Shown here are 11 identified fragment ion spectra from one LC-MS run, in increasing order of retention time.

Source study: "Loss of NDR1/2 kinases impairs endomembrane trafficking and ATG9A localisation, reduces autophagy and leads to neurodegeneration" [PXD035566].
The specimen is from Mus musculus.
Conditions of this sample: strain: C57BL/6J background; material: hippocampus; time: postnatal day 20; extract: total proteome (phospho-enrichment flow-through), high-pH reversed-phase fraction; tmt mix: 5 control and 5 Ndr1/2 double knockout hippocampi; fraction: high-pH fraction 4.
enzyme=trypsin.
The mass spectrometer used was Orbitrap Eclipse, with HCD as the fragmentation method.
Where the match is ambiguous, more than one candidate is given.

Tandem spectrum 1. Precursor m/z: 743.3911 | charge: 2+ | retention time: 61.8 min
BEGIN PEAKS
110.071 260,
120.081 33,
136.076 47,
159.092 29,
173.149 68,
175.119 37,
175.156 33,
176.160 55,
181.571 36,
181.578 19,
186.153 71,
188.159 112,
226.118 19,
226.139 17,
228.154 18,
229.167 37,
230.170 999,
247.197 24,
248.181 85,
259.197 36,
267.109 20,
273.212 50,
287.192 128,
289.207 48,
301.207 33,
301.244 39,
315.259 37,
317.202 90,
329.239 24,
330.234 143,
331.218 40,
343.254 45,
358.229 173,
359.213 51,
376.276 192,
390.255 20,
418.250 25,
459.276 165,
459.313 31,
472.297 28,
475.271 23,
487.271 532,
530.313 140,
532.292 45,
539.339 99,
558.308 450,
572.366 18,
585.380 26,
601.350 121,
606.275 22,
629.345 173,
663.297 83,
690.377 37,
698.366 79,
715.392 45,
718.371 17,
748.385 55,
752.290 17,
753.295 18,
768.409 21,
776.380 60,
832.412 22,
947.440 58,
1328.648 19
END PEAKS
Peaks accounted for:
| m/z | ion |
|---|---|
| 376.276 | y1 |
| 539.339 | y2 |
| 768.409 | y4 |
| 317.202 | b1 |
| 418.250 | b2 |
| 475.271 | b3 |
| 532.292 | b4 |
| 718.371 | b5 |
| 832.412 | b6 |
| 947.440 | b7 |
| 289.207 | a1 |
| 390.255 | a2 |
| 690.377 | a5 |
| 136.076 | Imm-Y |
| 159.092 | Imm-W |
| 230.170 | intact tag |
Putative peptide: (tmt)-STGGWNDYK(tmt)
Estimated confidence: fairly high, 90%
Modified residues: a TMT 6/10/11-plex tag on the N-terminus and a TMT 6/10/11-plex tag on K9 | Matched intensity: 32% | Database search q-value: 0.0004 | Species: Mus musculus | Residues the ladder does not order: none

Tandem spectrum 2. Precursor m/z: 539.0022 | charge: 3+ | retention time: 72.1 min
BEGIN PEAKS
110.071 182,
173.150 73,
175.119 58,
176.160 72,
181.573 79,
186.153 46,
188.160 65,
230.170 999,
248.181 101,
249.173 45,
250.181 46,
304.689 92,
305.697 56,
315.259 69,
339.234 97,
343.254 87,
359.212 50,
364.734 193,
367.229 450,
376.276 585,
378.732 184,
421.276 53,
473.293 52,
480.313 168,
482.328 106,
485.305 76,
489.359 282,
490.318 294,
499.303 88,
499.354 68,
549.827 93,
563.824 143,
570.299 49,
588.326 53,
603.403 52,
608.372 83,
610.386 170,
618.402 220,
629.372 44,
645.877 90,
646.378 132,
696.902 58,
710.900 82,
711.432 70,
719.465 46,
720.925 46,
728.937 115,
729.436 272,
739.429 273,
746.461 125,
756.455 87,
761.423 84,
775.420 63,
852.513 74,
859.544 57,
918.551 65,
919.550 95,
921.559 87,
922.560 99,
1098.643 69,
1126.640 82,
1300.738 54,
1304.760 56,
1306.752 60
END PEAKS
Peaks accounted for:
| m/z | ion |
|---|---|
| 376.276 | y1 |
| 489.359 | y2 |
| 618.402 | y3 |
| 746.461 | y4 |
| 859.544 | y5 |
| 343.254 | b1 |
| 499.354 | b2 |
| 250.181 | b2^2 |
| 756.455 | b4 |
| 378.732 | b4^2 |
| 499.303 | b6^2 |
| 1126.640 | b7 |
| 563.824 | b7^2 |
| 729.436 | y4-NH3 |
| 1098.643 | y7-H2O |
| 549.827 | y7-H2O^2 |
| 482.328 | b2-NH3 |
| 610.386 | b3-NH3 |
| 305.697 | b3-NH3^2 |
| 739.429 | b4-NH3 |
| 852.513 | b5-NH3 |
| 315.259 | a1 |
| 230.170 | intact tag |
Putative peptide: (tmt)-IRQEIQELK(tmt)
Estimated confidence: high, 99%
Modified residues: a TMT 6/10/11-plex tag on the N-terminus and a TMT 6/10/11-plex tag on K9 | Matched intensity: 53% | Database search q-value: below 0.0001 | Species: Mus musculus | Residues the ladder does not order: Q3-E4

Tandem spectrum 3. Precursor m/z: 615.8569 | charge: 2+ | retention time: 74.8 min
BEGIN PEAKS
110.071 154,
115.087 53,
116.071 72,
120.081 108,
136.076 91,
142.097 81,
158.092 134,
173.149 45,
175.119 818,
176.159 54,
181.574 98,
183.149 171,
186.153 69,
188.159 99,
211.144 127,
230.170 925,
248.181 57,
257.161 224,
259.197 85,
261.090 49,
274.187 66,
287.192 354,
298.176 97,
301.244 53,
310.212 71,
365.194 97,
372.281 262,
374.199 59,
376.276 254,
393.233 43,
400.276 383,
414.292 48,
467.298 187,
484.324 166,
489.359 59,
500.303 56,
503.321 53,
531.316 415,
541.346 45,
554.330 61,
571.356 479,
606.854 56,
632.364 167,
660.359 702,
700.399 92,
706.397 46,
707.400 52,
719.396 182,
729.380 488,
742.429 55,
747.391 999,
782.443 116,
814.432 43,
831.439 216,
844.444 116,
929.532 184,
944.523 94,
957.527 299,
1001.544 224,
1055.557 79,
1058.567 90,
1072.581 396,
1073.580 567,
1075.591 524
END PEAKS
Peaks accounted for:
| m/z | ion |
|---|---|
| 175.119 | y1 |
| 274.187 | y2 |
| 484.324 | y4 |
| 571.356 | y5 |
| 700.399 | y6 |
| 831.439 | y7 |
| 944.523 | y8 |
| 287.192 | b1 |
| 400.276 | b2 |
| 531.316 | b3 |
| 660.359 | b4 |
| 747.391 | b5 |
| 844.444 | b6 |
| 957.527 | b7 |
| 158.092 | y1-NH3 |
| 257.161 | y2-NH3 |
| 467.298 | y4-NH3 |
| 554.330 | y5-NH3 |
| 729.380 | b5-H2O |
| 259.197 | a1 |
| 372.281 | a2 |
| 503.321 | a3 |
| 632.364 | a4 |
| 719.396 | a5 |
| 929.532 | a7 |
| 606.854 | parent-H2O^2 |
| 183.149 | PI-CO internal |
| 211.144 | PI internal |
| 261.090 | ME internal |
| 298.176 | SPI internal |
| 310.212 | PIV internal |
| 230.170 | intact tag |
Putative peptide: (tmt)-GIMESPIVR
Estimated confidence: high, 99%
Modified residues: a TMT 6/10/11-plex tag on the N-terminus | Matched intensity: 69% | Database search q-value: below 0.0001 | Species: Mus musculus | Residues the ladder does not order: none

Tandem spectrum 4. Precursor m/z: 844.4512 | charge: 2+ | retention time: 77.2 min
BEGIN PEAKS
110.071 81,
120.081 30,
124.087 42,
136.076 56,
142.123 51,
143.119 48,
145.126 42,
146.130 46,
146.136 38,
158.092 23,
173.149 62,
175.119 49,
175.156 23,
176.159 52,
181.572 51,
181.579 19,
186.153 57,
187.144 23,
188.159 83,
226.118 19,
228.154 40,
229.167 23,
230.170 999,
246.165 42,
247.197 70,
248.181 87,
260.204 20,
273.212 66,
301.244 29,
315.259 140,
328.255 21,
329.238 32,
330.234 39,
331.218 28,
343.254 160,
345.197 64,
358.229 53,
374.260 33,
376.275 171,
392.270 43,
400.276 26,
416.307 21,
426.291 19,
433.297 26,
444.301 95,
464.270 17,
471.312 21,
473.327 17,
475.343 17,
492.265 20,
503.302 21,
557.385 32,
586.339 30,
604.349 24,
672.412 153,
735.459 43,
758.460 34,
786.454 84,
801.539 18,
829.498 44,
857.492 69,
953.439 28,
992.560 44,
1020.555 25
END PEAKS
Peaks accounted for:
| m/z | ion |
|---|---|
| 376.275 | y1 |
| 475.343 | y2 |
| 735.459 | y4 |
| 345.197 | b1 |
| 492.265 | b2 |
| 953.439 | b7 |
| 1020.555 | y7-H2O |
| 464.270 | a2 |
| 120.081 | Imm-F |
| 136.076 | Imm-Y |
| 230.170 | intact tag |
Putative peptide: (tmt)-DFTGTSDPYVK(tmt)
Estimated confidence: fairly high, 90%
Modified residues: a TMT 6/10/11-plex tag on the N-terminus and a TMT 6/10/11-plex tag on K11 | Matched intensity: 37% | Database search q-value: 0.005 | Species: Mus musculus | Residues the ladder does not order: T3-D7, P8-Y9

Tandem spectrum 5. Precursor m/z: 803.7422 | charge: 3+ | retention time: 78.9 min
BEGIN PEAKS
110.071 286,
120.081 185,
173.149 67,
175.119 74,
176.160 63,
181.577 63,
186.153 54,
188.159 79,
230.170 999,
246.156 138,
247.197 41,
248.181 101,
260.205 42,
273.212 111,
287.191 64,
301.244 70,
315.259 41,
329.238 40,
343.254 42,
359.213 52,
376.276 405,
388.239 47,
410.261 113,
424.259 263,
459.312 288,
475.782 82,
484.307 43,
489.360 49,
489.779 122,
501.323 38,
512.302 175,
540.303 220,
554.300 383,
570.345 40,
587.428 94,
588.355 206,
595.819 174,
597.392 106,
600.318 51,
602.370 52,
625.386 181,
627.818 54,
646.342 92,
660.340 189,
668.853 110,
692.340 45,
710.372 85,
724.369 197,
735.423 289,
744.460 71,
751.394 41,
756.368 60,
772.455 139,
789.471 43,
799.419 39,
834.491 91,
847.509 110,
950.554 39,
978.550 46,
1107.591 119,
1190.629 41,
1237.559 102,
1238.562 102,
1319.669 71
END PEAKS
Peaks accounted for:
| m/z | ion |
|---|---|
| 376.276 | y1 |
| 799.419 | y4 |
| 587.428 | b1 |
| 847.509 | b3 |
| 424.259 | b3^2 |
| 978.550 | b4 |
| 489.779 | b4^2 |
| 1107.591 | b5 |
| 554.300 | b5^2 |
| 627.818 | b6^2 |
| 692.340 | b7^2 |
| 756.368 | b8^2 |
| 459.312 | y2-CH4SO |
| 588.355 | y3-CH4SO |
| 735.423 | y4-CH4SO |
| 834.491 | y5-CH4SO |
| 1190.629 | b6-CH4SO |
| 1319.669 | b7-CH4SO |
| 950.554 | a4 |
| 120.081 | Imm-F |
| 230.170 | intact tag |
Putative peptide: (tmt)-K(tmt)MEMEM(ox)EQVFEM(ox)K(tmt)
Estimated confidence: high, 99%
Modified residues: a TMT 6/10/11-plex tag on the N-terminus, a TMT 6/10/11-plex tag on K1, oxidation on M6, oxidation on M12 and a TMT 6/10/11-plex tag on K13 | Matched intensity: 50% | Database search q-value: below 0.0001 | Species: Mus musculus | Residues the ladder does not order: M2-E3, F10-M12

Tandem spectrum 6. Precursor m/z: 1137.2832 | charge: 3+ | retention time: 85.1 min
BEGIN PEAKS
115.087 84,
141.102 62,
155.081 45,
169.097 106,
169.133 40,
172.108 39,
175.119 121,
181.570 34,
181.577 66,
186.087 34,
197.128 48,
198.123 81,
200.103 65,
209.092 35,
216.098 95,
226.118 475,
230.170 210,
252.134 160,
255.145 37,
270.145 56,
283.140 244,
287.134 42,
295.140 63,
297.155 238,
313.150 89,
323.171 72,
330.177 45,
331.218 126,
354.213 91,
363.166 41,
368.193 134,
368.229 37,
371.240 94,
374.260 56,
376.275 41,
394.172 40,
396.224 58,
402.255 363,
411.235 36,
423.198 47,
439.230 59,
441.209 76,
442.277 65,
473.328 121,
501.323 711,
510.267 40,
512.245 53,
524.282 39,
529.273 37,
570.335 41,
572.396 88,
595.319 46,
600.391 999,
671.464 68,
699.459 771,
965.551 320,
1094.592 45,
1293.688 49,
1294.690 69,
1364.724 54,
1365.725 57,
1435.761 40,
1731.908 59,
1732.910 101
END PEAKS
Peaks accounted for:
| m/z | ion |
|---|---|
| 175.119 | y1 |
| 371.240 | y3 |
| 442.277 | y4 |
| 570.335 | y5 |
| 965.551 | y9 |
| 1094.592 | y10 |
| 1293.688 | y12 |
| 1364.724 | y13 |
| 1435.761 | y14 |
| 1731.908 | y17 |
| 331.218 | b1 |
| 402.255 | b2 |
| 501.323 | b3 |
| 600.391 | b4 |
| 699.459 | b5 |
| 354.213 | y3-NH3 |
| 374.260 | a2 |
| 473.328 | a3 |
| 572.396 | a4 |
| 671.464 | a5 |
| 141.102 | PA-CO internal |
| 155.081 | PG internal |
| 169.097 | PA internal |
| 169.133 | VP-CO internal |
| 172.108 | QA-CO internal |
| 186.087 | GQ internal |
| 197.128 | VP internal |
| 198.123 | PQ-CO internal |
| 200.103 | QA internal |
| 216.098 | QS internal |
| 226.118 | PQ internal |
| 252.134 | PAT-H2O internal |
| 270.145 | PAT internal |
| 283.140 | PGQ internal |
| 287.134 | SQA internal |
| 295.140 | PQS-H2O internal |
| 297.155 | AQP internal |
| 313.150 | PQS internal |
| 368.193 | AQPA internal |
| 396.224 | PGQI internal |
| 439.230 | PQAAA internal |
| 441.209 | PQSQ internal |
| 510.267 | PQAAAA internal |
| 512.245 | PQSQA internal |
| 524.282 | PGQIQ internal |
| 595.319 | PGQIQA internal |
| 230.170 | intact tag |
| 1294.690 | y12 isotope |
| 1365.725 | y13 isotope |
| 1732.910 | y17 isotope |
Putative peptide: (tmt)-TAVVVPQSQAQPATAPQAAAAQEPGQIQAPVR
Estimated confidence: fairly high, 90%
Modified residues: a TMT 6/10/11-plex tag on the N-terminus | Matched intensity: 92% | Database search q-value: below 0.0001 | Species: Mus musculus | Residues the ladder does not order: P6-A15, P16-A18, A21-Q22, P24-I27, P30-V31

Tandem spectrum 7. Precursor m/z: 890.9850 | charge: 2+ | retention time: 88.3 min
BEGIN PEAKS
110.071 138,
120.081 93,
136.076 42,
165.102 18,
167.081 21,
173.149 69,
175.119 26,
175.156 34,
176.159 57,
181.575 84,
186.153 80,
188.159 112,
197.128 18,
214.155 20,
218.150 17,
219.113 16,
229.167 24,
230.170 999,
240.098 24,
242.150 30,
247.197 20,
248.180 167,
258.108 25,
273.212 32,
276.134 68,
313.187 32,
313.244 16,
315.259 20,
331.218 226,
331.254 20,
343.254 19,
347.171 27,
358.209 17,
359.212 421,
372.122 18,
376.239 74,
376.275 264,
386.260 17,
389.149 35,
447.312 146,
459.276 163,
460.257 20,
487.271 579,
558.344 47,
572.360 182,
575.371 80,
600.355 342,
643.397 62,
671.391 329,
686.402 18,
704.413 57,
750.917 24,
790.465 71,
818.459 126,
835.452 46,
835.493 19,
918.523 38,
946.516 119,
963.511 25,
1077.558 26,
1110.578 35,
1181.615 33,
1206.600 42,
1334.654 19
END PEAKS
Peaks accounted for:
| m/z | ion |
|---|---|
| 376.275 | y1 |
| 447.312 | y2 |
| 575.371 | y3 |
| 704.413 | y4 |
| 835.452 | y5 |
| 963.511 | y6 |
| 1110.578 | y7 |
| 1181.615 | y8 |
| 359.212 | b1 |
| 487.271 | b2 |
| 600.355 | b3 |
| 671.391 | b4 |
| 818.459 | b5 |
| 946.516 | b6 |
| 1077.558 | b7 |
| 1206.600 | b8 |
| 1334.654 | b9 |
| 558.344 | y3-NH3 |
| 686.402 | y4-H2O |
| 331.218 | a1 |
| 459.276 | a2 |
| 572.360 | a3 |
| 643.397 | a4 |
| 790.465 | a5 |
| 918.523 | a6 |
| 214.155 | QL-CO internal |
| 219.113 | AF internal |
| 240.098 | EQ-H2O internal |
| 242.150 | QL internal |
| 258.108 | EQ internal |
| 276.134 | FQ internal |
| 313.187 | QLA internal |
| 347.171 | AFQ internal |
| 389.149 | QME internal |
| 460.257 | QLAF internal |
| 120.081 | Imm-F |
| 230.170 | intact tag |
Putative peptide: (tmt)-EQLAFQMEQAK(tmt)
Estimated confidence: high, 99%
Modified residues: a TMT 6/10/11-plex tag on the N-terminus and a TMT 6/10/11-plex tag on K11 | Matched intensity: 80% | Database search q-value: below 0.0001 | Species: Mus musculus | Residues the ladder does not order: none

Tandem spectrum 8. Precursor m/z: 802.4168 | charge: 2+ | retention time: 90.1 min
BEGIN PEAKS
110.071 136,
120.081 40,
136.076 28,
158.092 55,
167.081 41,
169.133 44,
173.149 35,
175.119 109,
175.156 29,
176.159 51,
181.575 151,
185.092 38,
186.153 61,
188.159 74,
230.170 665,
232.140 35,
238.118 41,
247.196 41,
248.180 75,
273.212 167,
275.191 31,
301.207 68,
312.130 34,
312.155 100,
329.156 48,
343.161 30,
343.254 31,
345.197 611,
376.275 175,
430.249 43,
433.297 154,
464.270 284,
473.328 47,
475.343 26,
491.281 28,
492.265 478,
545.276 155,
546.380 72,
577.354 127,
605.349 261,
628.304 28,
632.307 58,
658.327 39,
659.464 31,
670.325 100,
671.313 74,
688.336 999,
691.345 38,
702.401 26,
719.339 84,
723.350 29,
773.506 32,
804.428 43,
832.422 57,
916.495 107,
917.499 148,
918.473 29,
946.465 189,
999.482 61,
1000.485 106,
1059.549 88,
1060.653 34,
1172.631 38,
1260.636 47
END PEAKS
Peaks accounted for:
| m/z | ion |
|---|---|
| 175.119 | y1 |
| 232.140 | y2 |
| 688.336 | y7 |
| 999.482 | y10 |
| 345.197 | b1 |
| 492.265 | b2 |
| 605.349 | b3 |
| 702.401 | b4 |
| 916.495 | b6 |
| 158.092 | y1-NH3 |
| 329.156 | y3-NH3 |
| 670.325 | y7-H2O |
| 671.313 | y7-NH3 |
| 464.270 | a2 |
| 577.354 | a3 |
| 167.081 | PS-H2O internal |
| 185.092 | PS internal |
| 312.155 | PVD internal |
| 343.161 | PSAS internal |
| 120.081 | Imm-F |
| 230.170 | intact tag |
Putative peptide: (tmt)-DFLPVDPSASNGR
Estimated confidence: high, 99%
Modified residues: a TMT 6/10/11-plex tag on the N-terminus | Matched intensity: 60% | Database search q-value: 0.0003 | Species: Mus musculus | Residues the ladder does not order: V5-D6, P7-N11

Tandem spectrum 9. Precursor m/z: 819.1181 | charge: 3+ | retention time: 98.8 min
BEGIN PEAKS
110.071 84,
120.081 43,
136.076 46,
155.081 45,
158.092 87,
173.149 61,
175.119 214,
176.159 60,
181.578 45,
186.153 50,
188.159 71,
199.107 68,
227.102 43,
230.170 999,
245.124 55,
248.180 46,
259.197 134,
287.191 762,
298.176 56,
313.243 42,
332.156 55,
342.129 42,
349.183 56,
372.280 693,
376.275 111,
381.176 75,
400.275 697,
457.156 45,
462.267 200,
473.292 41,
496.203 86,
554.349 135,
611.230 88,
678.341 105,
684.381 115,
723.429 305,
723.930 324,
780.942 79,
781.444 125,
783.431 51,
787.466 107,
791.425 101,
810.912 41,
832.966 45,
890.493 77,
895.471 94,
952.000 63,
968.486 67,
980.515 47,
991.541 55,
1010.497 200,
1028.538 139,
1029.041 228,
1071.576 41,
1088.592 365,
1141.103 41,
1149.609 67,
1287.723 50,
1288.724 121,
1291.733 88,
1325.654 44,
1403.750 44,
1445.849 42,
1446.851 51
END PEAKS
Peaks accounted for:
| m/z | ion |
|---|---|
| 175.119 | y1 |
| 349.183 | y3 |
| 462.267 | y4 |
| 678.341 | y6 |
| 791.425 | y7 |
| 890.493 | y8 |
| 991.541 | y9 |
| 1088.592 | y10 |
| 1445.849 | y11 |
| 723.429 | y11^2 |
| 780.942 | y12^2 |
| 1028.538 | y17^2 |
| 287.191 | b1 |
| 400.275 | b2 |
| 554.349 | b4 |
| 895.471 | b7 |
| 1010.497 | b8 |
| 684.381 | b9^2 |
| 783.431 | b11^2 |
| 832.966 | b12^2 |
| 158.092 | y1-NH3 |
| 245.124 | y2-NH3 |
| 332.156 | y3-NH3 |
| 1071.576 | y10-NH3 |
| 259.197 | a1 |
| 372.280 | a2 |
| 155.081 | PG internal |
| 199.107 | PT internal |
| 227.102 | PE internal |
| 298.176 | PTV internal |
| 342.129 | PED internal |
| 381.176 | PGPE internal |
| 457.156 | PEDD internal |
| 473.292 | DK(tmt) internal |
| 496.203 | PGPED internal |
| 611.230 | PGPEDD internal |
| 230.170 | intact tag |
| 723.930 | y11^2 isotope |
| 781.444 | y12^2 isotope |
| 1029.041 | y17^2 isotope |
| 1446.851 | y11 isotope |
Putative peptide: (tmt)-GLPGPEDDK(tmt)PTVISELSSR
Estimated confidence: high, 99%
Modified residues: a TMT 6/10/11-plex tag on the N-terminus and a TMT 6/10/11-plex tag on K9 | Matched intensity: 83% | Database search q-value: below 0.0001 | Species: Mus musculus | Residues the ladder does not order: P3-G4, P5-D7, S14-E15

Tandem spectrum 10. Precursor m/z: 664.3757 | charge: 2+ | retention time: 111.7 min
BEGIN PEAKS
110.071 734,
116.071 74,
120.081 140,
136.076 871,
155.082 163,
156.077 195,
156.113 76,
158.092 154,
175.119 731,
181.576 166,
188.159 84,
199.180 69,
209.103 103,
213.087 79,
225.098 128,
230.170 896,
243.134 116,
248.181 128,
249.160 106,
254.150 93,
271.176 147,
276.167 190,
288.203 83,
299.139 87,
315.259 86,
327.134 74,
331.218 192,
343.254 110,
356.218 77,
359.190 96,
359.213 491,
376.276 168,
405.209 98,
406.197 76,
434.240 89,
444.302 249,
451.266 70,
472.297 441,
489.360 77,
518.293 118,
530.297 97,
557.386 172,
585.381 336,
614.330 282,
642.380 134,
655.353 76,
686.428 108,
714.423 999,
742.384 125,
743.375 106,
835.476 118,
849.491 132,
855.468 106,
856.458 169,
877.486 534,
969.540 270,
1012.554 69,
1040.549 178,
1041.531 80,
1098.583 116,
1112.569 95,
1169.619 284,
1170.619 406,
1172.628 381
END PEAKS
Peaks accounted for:
| m/z | ion |
|---|---|
| 175.119 | y1 |
| 288.203 | y2 |
| 451.266 | y3 |
| 614.330 | y4 |
| 743.375 | y5 |
| 856.458 | y6 |
| 969.540 | y7 |
| 359.213 | b1 |
| 472.297 | b2 |
| 585.381 | b3 |
| 714.423 | b4 |
| 877.486 | b5 |
| 1040.549 | b6 |
| 158.092 | y1-NH3 |
| 271.176 | y2-NH3 |
| 434.240 | y3-NH3 |
| 331.218 | a1 |
| 444.302 | a2 |
| 557.386 | a3 |
| 686.428 | a4 |
| 849.491 | a5 |
| 1012.554 | a6 |
| 243.134 | IE internal |
| 299.139 | YY-CO internal |
| 327.134 | YY internal |
| 356.218 | IIE internal |
| 406.197 | IEY internal |
| 136.076 | Imm-Y |
| 230.170 | intact tag |
Putative peptide: (tmt)-EIIEYYLR
Estimated confidence: high, 99%
Modified residues: a TMT 6/10/11-plex tag on the N-terminus | Matched intensity: 61% | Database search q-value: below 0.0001 | Species: Mus musculus | Residues the ladder does not order: none

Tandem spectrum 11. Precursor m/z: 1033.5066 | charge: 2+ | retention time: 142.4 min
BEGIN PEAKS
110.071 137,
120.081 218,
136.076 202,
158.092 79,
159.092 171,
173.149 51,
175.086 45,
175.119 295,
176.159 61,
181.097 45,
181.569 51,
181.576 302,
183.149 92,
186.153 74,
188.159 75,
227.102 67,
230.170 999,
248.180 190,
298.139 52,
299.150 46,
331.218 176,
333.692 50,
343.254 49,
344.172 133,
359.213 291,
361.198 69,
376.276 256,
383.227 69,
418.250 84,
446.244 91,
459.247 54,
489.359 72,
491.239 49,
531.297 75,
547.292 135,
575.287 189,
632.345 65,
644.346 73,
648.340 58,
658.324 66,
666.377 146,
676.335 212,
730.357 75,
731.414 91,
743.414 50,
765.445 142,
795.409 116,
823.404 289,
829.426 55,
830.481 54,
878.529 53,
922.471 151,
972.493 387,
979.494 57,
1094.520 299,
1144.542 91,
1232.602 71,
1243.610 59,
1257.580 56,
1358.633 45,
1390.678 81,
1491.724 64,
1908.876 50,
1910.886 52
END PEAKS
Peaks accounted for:
| m/z | ion |
|---|---|
| 175.119 | y1 |
| 361.198 | y2 |
| 972.493 | y7 |
| 1144.542 | y9 |
| 1243.610 | y10 |
| 1390.678 | y11 |
| 1491.724 | y12 |
| 359.213 | b1 |
| 446.244 | b2 |
| 575.287 | b3 |
| 676.335 | b4 |
| 823.404 | b5 |
| 922.471 | b6 |
| 979.494 | b7 |
| 1094.520 | b8 |
| 1257.580 | b9 |
| 1358.633 | b10 |
| 158.092 | y1-NH3 |
| 344.172 | y2-NH3 |
| 491.239 | y3-NH3 |
| 658.324 | b4-H2O |
| 331.218 | a1 |
| 418.250 | a2 |
| 547.292 | a3 |
| 648.340 | a4 |
| 795.409 | a5 |
| 120.081 | Imm-F |
| 136.076 | Imm-Y |
| 159.092 | Imm-W |
| 230.170 | intact tag |
Putative peptide: (tmt)-ESETFVGDYTLSFWR
Estimated confidence: high, 99%
Modified residues: a TMT 6/10/11-plex tag on the N-terminus | Matched intensity: 64% | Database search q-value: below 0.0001 | Species: Mus musculus | Residues the ladder does not order: L11-F13